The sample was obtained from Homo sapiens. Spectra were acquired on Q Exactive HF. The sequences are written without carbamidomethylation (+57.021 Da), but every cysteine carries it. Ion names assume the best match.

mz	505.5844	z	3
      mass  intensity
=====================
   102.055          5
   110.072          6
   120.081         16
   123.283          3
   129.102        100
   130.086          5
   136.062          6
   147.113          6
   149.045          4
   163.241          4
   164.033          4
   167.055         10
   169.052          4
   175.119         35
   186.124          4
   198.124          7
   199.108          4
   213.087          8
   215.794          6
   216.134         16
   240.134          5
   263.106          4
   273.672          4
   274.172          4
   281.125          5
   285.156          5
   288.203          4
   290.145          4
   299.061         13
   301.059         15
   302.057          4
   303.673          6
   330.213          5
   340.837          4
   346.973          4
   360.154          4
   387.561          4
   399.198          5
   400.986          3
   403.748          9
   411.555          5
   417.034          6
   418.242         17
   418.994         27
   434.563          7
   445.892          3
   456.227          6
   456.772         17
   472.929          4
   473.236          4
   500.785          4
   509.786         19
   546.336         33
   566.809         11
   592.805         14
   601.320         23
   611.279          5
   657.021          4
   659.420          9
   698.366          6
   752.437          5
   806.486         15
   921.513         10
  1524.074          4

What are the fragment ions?
- imm(F), 120.081
- y1, 175.119
- b2-H2O, 198.124
- b2-NH3, 199.108
- int PD, 213.087
- b2, 216.134
- int DF, 263.106
- y4++, 273.672
- b3-H3PO4, 285.156
- y2, 290.145
- y5++, 330.213
- int PDF, 360.154
- b4-H3PO4, 399.198
- y6++, 403.748
- y3, 418.242
- prec-H3PO4+++, 472.929
- int PDFL, 473.236
- y8-H2O++, 500.785
- y8++, 509.786
- y4, 546.336
- y9++, 566.809
- y10-H3PO4++, 601.320
- b6-H3PO4, 611.279
- y5, 659.420
- y6, 806.486
- y7, 921.513

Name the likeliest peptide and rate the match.
SKS(ph)NPDFLKKDR (prob. 0.95)

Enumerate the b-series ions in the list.
b2.

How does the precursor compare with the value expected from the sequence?
Against the calculated m/z of 505.5836, the error is +1.6 ppm.

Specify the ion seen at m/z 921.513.
Peak m/z 921.513 -> y7: the last 7 residues (DFLKKDR), charge 1+.

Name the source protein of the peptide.
Myosin phosphatase Rho-interacting protein (MPRIP, Q6WCQ1), residues 991 to 1002.